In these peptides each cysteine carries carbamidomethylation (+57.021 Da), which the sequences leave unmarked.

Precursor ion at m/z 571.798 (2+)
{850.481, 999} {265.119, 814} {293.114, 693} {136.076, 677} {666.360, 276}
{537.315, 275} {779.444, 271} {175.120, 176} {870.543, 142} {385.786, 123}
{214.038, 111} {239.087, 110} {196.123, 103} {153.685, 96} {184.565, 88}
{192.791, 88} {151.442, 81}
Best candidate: YEALEYAKR
Confidence: 99%
Competing matches: none found
Mods: none
Chemical formula: C52H79N13O16
Calculated monoisotopic mass: 1141.5768 Da
Bonds covered: 5 of 8
Taxon: Homo sapiens
Measured neutral mass: 1141.581 Da
Residues whose order the peaks leave open: Y1-E2, Y6-K8
Fragment annotation: 850.48 -> y7, 265.12 -> a2, 293.11 -> b2, 136.08 -> immonium Y, 666.36 -> y5, 537.32 -> y4, 779.44 -> y6, 175.12 -> y1

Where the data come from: The sample material stems from Homo sapiens. Peptides were fragmented with HCD.